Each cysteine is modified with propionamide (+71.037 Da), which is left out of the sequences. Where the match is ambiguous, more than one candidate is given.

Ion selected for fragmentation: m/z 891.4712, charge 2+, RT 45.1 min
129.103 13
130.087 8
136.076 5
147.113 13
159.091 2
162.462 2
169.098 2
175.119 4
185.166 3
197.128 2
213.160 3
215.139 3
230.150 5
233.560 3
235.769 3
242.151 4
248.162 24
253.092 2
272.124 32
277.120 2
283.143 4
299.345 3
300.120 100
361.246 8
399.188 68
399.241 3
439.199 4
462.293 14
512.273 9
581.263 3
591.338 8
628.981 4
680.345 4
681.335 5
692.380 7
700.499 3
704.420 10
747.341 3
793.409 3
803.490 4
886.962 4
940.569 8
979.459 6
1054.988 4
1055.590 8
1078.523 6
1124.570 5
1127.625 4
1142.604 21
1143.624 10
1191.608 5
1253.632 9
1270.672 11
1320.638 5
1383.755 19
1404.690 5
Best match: [+27.9949]-GDVVLQSDHVIETLTK (prob. 90%)
PTMs: formylation on the N-terminus | Calculated mass: 1780.9207 Da | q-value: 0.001 | Source protein: Unconventional myosin-Ic (MYO1C, O00159) | Protein positions: 990-1005 | Protein's organism: Homo sapiens | Neutral mass: 1780.928 Da | Residues whose order the peaks leave open: G1-V3, S7-H9
Peak assignments:
y_1-18	129.103
y_1-17	130.087
y_1	147.113
VL-28 internal	185.166
TL-18 internal	197.128
VL internal	213.160
TL internal	215.139
y_2-18	230.150
LQ internal	242.151
y_2	248.162
DH internal	253.092
a_3	272.124
b_3	300.120
y_3	361.246
b_4	399.188
y_4	462.293
b_5	512.273
y_5	591.338
y_12^2+	692.380
y_6	704.420
y_7	803.490
b_9	979.459
b_10	1078.523
y_10	1142.604
b_11	1191.608
y_11-17	1253.632
y_11	1270.672
b_12	1320.638
y_12	1383.755

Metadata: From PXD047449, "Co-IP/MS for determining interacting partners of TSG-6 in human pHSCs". The origin of the sample is Homo sapiens. The sample: material: primary hepatic stellate cells; treatment: vehicle (PBS); time: 1 h; extract: anti-His tag co-immunoprecipitation. Protease for the digest: trypsin. Peptides were fragmented with HCD and the spectra were recorded on Orbitrap Fusion.